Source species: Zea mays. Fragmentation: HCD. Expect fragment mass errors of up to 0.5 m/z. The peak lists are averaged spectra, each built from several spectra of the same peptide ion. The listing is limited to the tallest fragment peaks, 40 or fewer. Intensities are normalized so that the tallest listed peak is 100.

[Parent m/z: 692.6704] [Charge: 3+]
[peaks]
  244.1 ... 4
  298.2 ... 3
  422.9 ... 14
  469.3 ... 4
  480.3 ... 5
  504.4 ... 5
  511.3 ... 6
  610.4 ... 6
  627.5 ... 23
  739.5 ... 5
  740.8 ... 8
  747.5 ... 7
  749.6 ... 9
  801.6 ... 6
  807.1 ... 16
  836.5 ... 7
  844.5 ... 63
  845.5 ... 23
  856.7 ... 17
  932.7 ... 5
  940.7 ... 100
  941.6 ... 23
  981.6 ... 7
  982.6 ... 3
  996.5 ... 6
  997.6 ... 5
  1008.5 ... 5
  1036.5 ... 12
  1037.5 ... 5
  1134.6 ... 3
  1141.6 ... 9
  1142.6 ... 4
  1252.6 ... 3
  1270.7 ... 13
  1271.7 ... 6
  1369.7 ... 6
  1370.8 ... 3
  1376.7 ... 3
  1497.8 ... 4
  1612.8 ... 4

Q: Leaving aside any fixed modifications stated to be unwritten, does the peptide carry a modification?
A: Yes, it bears carbamidomethylation on C10.

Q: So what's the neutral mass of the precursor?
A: 2074.989 Da, obtained as 3 × (m/z − 1.00728).

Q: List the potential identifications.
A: VPPAVDQVEC[Carbamidomethyl]HPGWQQTK (confidence 0.99)

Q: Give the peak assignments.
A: 940.7: y16++ | 844.5: y7 | 627.5: y16+++ or y10-NH3++ | 845.5: y7 M+1 | 856.7: y14++ | 807.1: y13++ | 422.9: y7++ | 1270.7: y10 | 749.6: y12++ | 1141.6: y9 | 740.8: y12-H2O++ or y12-NH3++ | 747.5: y6 | 981.6: y8 | 1369.7: y11 | 1271.7: y10 M+1 | 504.4: y4 | 1142.6: y9 M+1 | 1612.8: y13 | 1497.8: y12 | 1370.8: y11 M+1 | 1252.6: y10-H2O | 982.6: y8 M+1

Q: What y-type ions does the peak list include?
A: y4, y6, y7, y8, y9, y10, y11, y12, y13, y14 and y16.

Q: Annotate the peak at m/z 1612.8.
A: m/z 1612.8 = y13; the last 13 residues (DQVECHPGWQQTK), charge 1+.

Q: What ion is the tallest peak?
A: That's y16++ at m/z 940.7, in other words the last 16 residues (PAVDQVECHPGWQQTK), charge 2+.